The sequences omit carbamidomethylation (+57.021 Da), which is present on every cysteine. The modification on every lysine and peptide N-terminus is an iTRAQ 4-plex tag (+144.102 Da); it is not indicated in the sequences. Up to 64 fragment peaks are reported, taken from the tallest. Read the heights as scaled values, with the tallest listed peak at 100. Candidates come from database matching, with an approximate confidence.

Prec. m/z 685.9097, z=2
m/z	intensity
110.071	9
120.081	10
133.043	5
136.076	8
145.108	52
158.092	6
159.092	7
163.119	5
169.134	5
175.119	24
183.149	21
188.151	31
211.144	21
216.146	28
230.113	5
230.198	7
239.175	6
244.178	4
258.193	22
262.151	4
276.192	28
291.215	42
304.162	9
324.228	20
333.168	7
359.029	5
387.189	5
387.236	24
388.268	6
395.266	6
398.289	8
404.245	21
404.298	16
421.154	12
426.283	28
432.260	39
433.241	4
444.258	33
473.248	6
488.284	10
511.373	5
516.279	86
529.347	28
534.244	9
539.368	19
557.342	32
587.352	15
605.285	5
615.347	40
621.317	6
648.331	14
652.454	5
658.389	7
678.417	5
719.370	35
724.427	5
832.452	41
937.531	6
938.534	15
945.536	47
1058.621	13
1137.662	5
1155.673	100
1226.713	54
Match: APILIATDVASR
Match probability: 99%
PTMs: only the fixed ones
Molecular formula: C58[13C]3H107N16[15N]O18
Error: -0.2 ppm
Explained intensity: 44%
Bonds covered: 9 of 11
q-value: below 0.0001
Annotated peaks: intact tag = 145.108; y1-NH3 = 158.092; y1 = 175.119; a1 = 188.151; b1 = 216.146; y2 = 262.151; internal PIL = 324.228; internal ATDV = 387.189; a3 = 398.289; b3 = 426.283; y4 = 432.260; a4 = 511.373; b4 = 539.368; y6 = 648.331; b5 = 652.454; y7 = 719.370; y8 = 832.452; y9 = 945.536; y10 = 1058.621; y11-H2O = 1137.662; y11 = 1155.673

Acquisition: Organism: Mus musculus. Conditions of this sample: material: sperm; itraq mix: Cmtm4 knockout and wild type. Cleavage enzyme: trypsin. The data come from Q Exactive.